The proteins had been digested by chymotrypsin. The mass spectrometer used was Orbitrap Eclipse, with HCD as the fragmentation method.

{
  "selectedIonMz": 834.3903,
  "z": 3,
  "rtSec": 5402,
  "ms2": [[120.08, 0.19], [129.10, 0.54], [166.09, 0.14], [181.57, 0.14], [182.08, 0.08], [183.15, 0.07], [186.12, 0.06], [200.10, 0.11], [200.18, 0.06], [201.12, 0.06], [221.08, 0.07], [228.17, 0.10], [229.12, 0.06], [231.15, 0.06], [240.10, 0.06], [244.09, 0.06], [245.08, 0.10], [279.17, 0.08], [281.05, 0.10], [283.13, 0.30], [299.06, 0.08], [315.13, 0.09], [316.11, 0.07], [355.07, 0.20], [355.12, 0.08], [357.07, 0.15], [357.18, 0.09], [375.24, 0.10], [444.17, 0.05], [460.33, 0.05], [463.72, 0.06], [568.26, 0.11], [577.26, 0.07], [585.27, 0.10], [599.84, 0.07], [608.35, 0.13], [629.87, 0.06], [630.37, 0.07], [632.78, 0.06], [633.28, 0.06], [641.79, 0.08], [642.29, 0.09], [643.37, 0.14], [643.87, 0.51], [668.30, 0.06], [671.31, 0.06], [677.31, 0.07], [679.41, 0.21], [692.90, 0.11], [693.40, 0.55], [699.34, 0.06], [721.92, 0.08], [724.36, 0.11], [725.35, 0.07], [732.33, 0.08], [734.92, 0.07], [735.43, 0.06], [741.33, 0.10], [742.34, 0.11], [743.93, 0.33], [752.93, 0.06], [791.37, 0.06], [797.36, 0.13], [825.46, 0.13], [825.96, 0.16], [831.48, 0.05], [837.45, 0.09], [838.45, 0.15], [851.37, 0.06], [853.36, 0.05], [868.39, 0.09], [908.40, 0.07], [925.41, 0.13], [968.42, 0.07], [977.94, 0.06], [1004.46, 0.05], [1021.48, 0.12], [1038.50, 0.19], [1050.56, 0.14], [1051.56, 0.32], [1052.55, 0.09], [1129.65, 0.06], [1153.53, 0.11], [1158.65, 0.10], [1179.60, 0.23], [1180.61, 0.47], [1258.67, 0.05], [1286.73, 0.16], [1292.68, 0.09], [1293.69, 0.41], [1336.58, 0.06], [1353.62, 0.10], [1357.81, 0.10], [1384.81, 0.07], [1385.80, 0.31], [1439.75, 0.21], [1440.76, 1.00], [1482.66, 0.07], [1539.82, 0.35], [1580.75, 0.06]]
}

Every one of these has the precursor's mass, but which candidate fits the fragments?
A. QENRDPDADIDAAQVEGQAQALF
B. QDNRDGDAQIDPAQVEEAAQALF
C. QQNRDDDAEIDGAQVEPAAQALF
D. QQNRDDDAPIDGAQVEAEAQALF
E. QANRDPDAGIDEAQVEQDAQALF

Option E: QANRDPDAGIDEAQVEQDAQALF.

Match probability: 0.99
Annotation: 120.08 is imm(F), 166.09 is y1, 200.10 is b2, 279.17 is y2, 568.26 is b5-NH3, 577.26 is b11++, 585.27 is b5, 632.78 is b12-H2O++, 633.28 is b12-NH3++, 641.79 is b12++, 642.29 is b12++ iso1, 668.30 is b13-H2O++, 677.31 is b13++, 732.33 is b14-H2O++, 741.33 is b14++, 797.36 is b7, 851.37 is b8-NH3, 868.39 is b8, 908.40 is b9-NH3, 925.41 is b9, 968.42 is b18-NH3++, 1021.48 is b10-NH3, 1038.50 is b10, 1153.53 is b11, 1336.58 is b13-NH3, 1353.62 is b13, 1580.75 is b15